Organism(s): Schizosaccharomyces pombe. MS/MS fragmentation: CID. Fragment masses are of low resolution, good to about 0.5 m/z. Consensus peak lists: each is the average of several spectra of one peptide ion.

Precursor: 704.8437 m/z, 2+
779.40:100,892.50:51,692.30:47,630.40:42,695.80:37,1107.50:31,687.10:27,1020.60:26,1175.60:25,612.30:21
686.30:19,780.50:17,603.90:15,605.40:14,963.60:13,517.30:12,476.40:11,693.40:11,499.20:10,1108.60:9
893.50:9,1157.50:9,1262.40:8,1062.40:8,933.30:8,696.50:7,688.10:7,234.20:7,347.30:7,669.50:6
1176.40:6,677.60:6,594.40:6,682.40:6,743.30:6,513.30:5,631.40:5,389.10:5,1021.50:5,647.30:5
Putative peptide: SDVSGALSSEEISK, 0.99
PTMs: none | Matched intensity: 85% | Protein: ADP-ribosylation factor-like protein alp41 (alp41, Q09767) | Residues: 127-140 | Organism: Schizosaccharomyces pombe
What each peak is:
mz,ion
779.40,y7
892.50,y8
692.30,y6
630.40,b7
695.80,precursor-H2O²⁺
1107.50,y11
1020.60,y10
1175.60,b12
612.30,b7-H2O
780.50,y7 iso1
603.90,y12²⁺
605.40,y5
963.60,y9
517.30,b6
476.40,y4
693.40,y6 iso1
499.20,b6-H2O
1108.60,y11 iso1
893.50,y8 iso1
1157.50,b12-H2O
1262.40,b13
1062.40,b11
933.30,b10
234.20,y2
347.30,y3
1176.40,b12 iso1
631.40,b7 iso1
389.10,b4
1021.50,y10 iso1